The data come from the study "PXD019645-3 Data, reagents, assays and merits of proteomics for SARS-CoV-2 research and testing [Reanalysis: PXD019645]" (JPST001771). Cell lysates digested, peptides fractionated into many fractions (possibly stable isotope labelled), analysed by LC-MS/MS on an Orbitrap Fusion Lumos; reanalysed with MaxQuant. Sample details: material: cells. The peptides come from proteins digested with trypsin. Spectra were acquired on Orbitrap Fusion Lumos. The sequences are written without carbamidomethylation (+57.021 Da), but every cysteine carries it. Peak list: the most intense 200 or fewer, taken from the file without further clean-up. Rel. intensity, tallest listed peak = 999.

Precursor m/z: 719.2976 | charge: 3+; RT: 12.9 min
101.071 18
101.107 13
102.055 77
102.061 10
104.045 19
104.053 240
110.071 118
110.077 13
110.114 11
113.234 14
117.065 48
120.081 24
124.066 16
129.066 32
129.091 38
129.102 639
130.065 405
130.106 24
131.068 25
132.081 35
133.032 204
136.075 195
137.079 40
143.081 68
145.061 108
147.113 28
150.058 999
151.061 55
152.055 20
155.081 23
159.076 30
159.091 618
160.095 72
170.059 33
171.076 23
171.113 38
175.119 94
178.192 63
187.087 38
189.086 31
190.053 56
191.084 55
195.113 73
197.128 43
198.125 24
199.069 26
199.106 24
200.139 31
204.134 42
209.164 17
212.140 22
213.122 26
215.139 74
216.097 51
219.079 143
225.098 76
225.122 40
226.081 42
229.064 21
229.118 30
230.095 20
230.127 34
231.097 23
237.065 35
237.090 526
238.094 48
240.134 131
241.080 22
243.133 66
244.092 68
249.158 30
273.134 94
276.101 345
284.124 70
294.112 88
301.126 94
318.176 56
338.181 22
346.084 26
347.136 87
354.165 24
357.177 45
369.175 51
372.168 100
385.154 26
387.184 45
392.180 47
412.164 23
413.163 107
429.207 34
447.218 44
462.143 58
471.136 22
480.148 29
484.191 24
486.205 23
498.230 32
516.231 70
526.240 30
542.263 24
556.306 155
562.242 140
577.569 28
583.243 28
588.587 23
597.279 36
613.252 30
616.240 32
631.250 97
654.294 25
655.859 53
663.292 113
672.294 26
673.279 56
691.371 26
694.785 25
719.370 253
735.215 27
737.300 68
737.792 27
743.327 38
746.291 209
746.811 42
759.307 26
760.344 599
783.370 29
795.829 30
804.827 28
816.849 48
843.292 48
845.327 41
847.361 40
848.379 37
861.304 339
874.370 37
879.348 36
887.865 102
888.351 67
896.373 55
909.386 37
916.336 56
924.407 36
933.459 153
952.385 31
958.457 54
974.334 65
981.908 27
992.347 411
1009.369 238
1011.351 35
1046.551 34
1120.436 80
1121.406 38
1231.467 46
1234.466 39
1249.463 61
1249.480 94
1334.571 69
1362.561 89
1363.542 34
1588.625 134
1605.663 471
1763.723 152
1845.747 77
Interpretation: KEEEDDDMKELENWAGSM
Assignment confidence: secure, 99%
Runners-up: none
Theoretical neutral mass: 2154.8722 Da
Share of listed intensity explained: 51%
Cleavages seen: 14 of 17
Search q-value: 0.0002
Precursor neutral mass: 2154.871 Da
Order not fixed by the main ion series: K1-E3, E12-N13
Identified fragments:
| m/z | ion |
|---|---|
| 101.07 | internal AG-CO |
| 101.11 | a1 |
| 102.06 | immonium E |
| 104.05 | immonium M |
| 117.07 | internal GS-CO |
| 129.07 | internal AG |
| 145.06 | internal GS |
| 150.06 | y1 |
| 151.06 | y1 isotope |
| 159.09 | immonium W |
| 160.10 | immonium W isotope |
| 215.14 | internal EL-CO |
| 216.10 | internal AGS |
| 219.08 | y2-H2O |
| 225.12 | internal EL-H2O |
| 226.08 | internal EN-H2O |
| 237.09 | y2 |
| 238.09 | y2 isotope |
| 240.13 | b2-H2O |
| 243.13 | internal EL |
| 244.09 | internal EN |
| 273.13 | internal NW-CO |
| 276.10 | y3-H2O |
| 294.11 | y3 |
| 301.13 | internal NW |
| 346.08 | internal DDD |
| 347.14 | y4-H2O |
| 357.18 | internal LEN |
| 369.18 | b3-H2O |
| 372.17 | internal NWA |
| 387.18 | b3 |
| 516.23 | b4 |
| 613.25 | b5-H2O |
| 616.24 | b10-H2O^2+ |
| 631.25 | b5 |
| 673.28 | b11-NH3^2+ |
| 737.30 | b12-H2O^2+ |
| 737.79 | b12-NH3^2+ |
| 746.29 | b6 |
| 843.29 | b7-H2O |
| 861.30 | b7 |
| 887.87 | b14-NH3^2+ |
| 896.37 | b14^2+ |
| 974.33 | b8-H2O |
| 992.35 | b8 |
| 1120.44 | b9 |
| 1231.47 | b10-H2O |
| 1249.48 | b10 |
| 1334.57 | a11 |
| 1362.56 | b11 |
| 1588.63 | b13-NH3 |
| 1605.66 | b13 |
| 1845.75 | b15-NH3 |